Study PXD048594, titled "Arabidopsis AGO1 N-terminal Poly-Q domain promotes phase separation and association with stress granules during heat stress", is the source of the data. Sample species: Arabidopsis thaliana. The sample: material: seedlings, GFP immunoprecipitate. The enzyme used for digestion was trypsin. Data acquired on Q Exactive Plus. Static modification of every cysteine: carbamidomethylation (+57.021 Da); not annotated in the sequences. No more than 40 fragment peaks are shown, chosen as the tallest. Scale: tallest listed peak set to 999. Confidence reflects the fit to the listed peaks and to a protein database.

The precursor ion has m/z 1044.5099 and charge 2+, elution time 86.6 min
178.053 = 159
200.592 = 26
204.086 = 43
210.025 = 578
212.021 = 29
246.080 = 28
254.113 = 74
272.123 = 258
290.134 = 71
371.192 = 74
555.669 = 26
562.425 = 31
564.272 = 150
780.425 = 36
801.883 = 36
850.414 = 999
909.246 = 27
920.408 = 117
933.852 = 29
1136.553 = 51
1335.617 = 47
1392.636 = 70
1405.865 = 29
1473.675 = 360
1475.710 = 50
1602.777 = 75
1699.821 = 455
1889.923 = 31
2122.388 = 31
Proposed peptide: STTVPPLGSGGTLPSGN[+0.9840]GSSTGR (prob. 0.85)
Elemental formula: C85H142N26O35
Error: -3.8 ppm
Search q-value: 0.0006
Precursor neutral mass: 2087.005 Da
Order not fixed by the main ion series: S1-T3, P6-L7, S9-L13, P14-N17, G18-R23
Labelled peaks:
564.272: y6
920.408: y10
1335.617: y15
1392.636: y16
1602.777: y18
801.883: y18^2
1699.821: y19
850.414: y19^2
290.134: b3
272.123: b3-18
371.192: b4-18